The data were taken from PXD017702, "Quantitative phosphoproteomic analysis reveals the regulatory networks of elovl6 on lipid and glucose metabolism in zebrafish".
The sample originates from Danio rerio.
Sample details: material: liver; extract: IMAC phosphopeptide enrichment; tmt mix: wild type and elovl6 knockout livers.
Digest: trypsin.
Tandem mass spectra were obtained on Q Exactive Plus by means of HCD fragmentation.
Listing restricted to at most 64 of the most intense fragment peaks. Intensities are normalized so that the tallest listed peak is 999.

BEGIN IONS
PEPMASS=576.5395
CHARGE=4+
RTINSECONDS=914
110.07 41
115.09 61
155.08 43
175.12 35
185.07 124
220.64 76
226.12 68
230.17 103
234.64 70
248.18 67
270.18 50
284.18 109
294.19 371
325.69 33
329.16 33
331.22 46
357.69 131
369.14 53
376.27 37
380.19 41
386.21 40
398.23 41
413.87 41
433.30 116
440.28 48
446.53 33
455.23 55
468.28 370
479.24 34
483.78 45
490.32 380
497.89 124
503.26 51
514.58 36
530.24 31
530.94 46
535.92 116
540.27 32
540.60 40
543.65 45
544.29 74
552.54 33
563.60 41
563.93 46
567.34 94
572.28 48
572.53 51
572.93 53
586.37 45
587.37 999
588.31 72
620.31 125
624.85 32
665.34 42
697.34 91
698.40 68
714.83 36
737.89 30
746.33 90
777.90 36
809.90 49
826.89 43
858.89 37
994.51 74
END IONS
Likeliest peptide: (tmt)-THVM(ox)QDGRS(ph)PGPQPGGK(tmt)
Assignment confidence: high
Competing matches: nothing close
Modified residues: a TMT 6/10/11-plex tag on the N-terminus, oxidation on M4, phosphorylation on S9 and a TMT 6/10/11-plex tag on K17
Precursor mass error: -0.3 ppm
Explained intensity: 72%
Bonds covered: 12 of 16
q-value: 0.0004
From protein: Interferon regulatory factor 2-binding protein 1 (irf2bp1, Q1LV17)
Species: Danio rerio
Observed mass: 2302.129 Da
Ions assigned:
110.07 → Imm-H
155.08 → int. PG
226.12 → int. PQ
230.17 → intact tag
234.64 → b2^2+
284.18 → b3^2+
294.19 → y4^2+
329.16 → int. DGR
331.22 → b1
357.69 → b4^2+
376.27 → y1
380.19 → int. PGPQ
398.23 → y6-NH3^2+
433.30 → y2
440.28 → a2
446.53 → b9^3+
468.28 → b2
479.24 → b6^2+
483.78 → y8^2+
490.32 → y3
497.89 → b11^3+
530.24 → b12^3+
567.34 → b3
572.28 → precursor-NH3^4+
572.53 → precursor-NH3^4+ isotope
572.93 → b13^3+
587.37 → y4
620.31 → b9-H3PO4^2+
624.85 → y11-H3PO4^2+
697.34 → b11-H3PO4^2+
698.40 → y5-NH3
746.33 → b11^2+
809.90 → b13-H3PO4^2+
858.89 → b13^2+